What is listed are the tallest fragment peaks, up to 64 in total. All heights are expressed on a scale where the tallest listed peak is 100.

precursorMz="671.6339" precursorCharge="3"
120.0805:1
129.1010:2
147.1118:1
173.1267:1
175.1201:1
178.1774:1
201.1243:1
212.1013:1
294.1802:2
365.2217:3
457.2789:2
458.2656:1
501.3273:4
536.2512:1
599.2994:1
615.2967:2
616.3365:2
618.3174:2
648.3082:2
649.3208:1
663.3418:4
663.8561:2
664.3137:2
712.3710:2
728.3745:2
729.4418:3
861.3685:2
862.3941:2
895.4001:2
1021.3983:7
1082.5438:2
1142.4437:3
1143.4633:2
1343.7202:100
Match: FQM(ox)IQQTVC(cam)DEC(cam)PNVK, probable
Modified residues: oxidation on M3, carbamidomethylation on C9 and carbamidomethylation on C12; Molecular formula: C83H133N23O29S3; Theoretical neutral mass: 2011.8802 Da; Explained intensity: 11%; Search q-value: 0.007; Source protein: DnaJ homolog shv (shv, Q9VPQ2); Position in protein: 184-199; Observed mass: 2011.880 Da; Order taken from the database: F1-I4, Q6-V8, D10-C12, P13-V15
Interpreted peaks: 147.1118 y1, 457.2789 y4, 861.3685 y7, 1021.3983 y8, 536.2512 b4, 664.3137 b5, 129.1010 y1-H2O, 120.0805 imm F

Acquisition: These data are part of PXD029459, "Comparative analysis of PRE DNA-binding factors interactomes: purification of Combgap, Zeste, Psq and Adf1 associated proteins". The sample was prepared from Drosophila melanogaster. The proteins had been digested by trypsin. Spectrometer: Orbitrap Fusion Lumos.